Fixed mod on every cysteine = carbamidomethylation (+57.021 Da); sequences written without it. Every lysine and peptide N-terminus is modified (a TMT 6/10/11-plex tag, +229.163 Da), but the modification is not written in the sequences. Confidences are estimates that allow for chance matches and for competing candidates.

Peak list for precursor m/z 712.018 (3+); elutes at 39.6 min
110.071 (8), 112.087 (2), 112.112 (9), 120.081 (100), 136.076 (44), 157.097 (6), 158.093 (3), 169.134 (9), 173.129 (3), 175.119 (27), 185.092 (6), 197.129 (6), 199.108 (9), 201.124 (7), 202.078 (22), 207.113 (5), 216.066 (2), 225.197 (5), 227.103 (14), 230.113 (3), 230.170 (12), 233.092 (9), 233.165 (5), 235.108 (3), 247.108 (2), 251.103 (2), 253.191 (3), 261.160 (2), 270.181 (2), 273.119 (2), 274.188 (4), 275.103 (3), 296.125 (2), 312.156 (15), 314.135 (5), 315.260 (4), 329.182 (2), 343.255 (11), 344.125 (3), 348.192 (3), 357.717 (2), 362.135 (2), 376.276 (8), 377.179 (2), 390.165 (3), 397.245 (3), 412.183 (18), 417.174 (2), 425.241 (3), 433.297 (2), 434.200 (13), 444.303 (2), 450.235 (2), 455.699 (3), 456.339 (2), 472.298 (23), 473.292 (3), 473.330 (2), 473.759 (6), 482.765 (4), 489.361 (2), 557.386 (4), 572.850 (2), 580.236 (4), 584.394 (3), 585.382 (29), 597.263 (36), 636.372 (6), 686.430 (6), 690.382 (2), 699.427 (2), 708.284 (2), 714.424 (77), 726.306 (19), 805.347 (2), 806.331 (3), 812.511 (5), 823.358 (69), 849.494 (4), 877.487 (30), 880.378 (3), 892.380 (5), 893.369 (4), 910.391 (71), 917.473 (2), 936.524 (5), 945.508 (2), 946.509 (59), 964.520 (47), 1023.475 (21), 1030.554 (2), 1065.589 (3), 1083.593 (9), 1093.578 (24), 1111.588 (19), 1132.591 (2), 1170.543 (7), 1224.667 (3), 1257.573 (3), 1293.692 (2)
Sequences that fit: {"IEIEYSFISPEYGSDR": "high"}
Modified residues: only the fixed ones
Elemental formula: C94[13C]4H145N20[15N]O32
Calculated mass: 2133.0469 Da
Share of listed intensity explained: 84%
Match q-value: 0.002
Observed mass: 2133.032 Da
Matched peaks: 175.119 y1 | 377.179 y3 | 434.200 y4 | 597.263 y5 | 726.306 y6 | 823.358 y7 | 412.183 y7 2+ | 910.391 y8 | 455.699 y8 2+ | 1023.475 y9 | 1170.543 y10 | 1257.573 y11 | 343.255 b1 | 472.298 b2 | 585.382 b3 | 714.424 b4 | 877.487 b5 | 964.520 b6 | 1111.588 b7 | 1224.667 b8 | 158.093 y1-NH3 | 273.119 y2-NH3 | 417.174 y4-NH3 | 580.236 y5-NH3 | 805.347 y7-H2O | 806.331 y7-NH3 | 892.380 y8-H2O | 893.369 y8-NH3 | 946.509 b6-H2O | 1093.578 b7-H2O | 1293.692 b9-H2O | 315.260 a1 | 444.303 a2 | 557.386 a3 | 686.430 a4 | 849.494 a5 | 936.524 a6 | 1083.593 a7 | 157.097 SP-CO internal | 173.129 IS-CO internal | 185.092 SP internal | 199.108 PE-CO internal | 201.124 IS internal | 207.113 SF-CO internal | 227.103 PE internal | 233.092 YS-H2O internal | 233.165 FI-CO internal | 235.108 SF internal | 251.103 YS internal | 261.160 FI internal | 296.125 SPE-H2O internal | 314.135 SPE internal | 348.192 SFI internal | 390.165 PEY internal | 112.087 immonium R-NH3 | 120.081 immonium F | 136.076 immonium Y | 230.170 cleaved tag

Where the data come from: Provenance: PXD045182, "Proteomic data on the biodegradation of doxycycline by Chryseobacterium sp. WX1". The sample originates from Chryseobacterium sp. P567. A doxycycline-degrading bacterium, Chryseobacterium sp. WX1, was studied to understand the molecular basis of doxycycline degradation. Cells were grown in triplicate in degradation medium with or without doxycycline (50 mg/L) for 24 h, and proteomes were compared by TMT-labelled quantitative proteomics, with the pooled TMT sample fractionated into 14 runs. The sample: strain: WX1; material: cells; time: 24 h; medium: doxycycline degradation medium. The sample was digested using trypsin. MS2 spectra: HCD, acquired on Orbitrap Exploris 480.